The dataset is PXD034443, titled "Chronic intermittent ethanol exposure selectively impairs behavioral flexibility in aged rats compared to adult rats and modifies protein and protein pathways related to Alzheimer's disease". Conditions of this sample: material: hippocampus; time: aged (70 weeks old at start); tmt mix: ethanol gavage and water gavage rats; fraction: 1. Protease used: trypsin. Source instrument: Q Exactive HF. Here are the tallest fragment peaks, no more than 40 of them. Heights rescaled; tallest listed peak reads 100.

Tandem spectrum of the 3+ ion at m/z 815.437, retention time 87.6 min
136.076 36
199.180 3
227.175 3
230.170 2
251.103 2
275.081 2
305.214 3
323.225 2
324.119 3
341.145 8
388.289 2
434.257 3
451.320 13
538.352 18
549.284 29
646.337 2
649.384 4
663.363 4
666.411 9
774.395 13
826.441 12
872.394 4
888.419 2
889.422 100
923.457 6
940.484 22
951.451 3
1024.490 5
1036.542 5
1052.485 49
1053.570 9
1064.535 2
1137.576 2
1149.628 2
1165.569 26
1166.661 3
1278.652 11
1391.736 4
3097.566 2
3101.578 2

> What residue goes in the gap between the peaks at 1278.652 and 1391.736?
The separation is 113.084, consistent with leucine or isoleucine (L/I) at residue mass 113.084.

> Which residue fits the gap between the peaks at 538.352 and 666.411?
The interval measures 128.059 and matches glutamine (Q), residue mass 128.059.

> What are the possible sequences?
[TMTpro]-EDPQDYLLLINC[Carbamidomethyl]QSK[TMTpro]
Match probability: 0.99

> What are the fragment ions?
136.076 Imm-Y
199.180 int(LL-CO)
227.175 int(LL)
275.081 int(NC[Carbamidomethyl])
305.214 tag ion
341.145 int(DPQ)
434.257 b1
451.320 y1
538.352 y2
549.284 b2
646.337 b3
649.384 y3-NH3
666.411 y3
774.395 b4
826.441 y4
872.394 b5-NH3
889.422 b5
923.457 y5-NH3
940.484 y5
1024.490 a6
1036.542 y6-NH3
1052.485 b6
1053.570 y6
1137.576 a7
1149.628 y7-NH3
1165.569 b7
1166.661 y7
1278.652 b8
1391.736 b9

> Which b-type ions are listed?
b1, b2, b3, b4, b5, b6, b7, b8 and b9.

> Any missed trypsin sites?
None.

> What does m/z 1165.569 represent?
m/z 1165.569 is b7: the first 7 residues (EDPQDYL), charge 1+.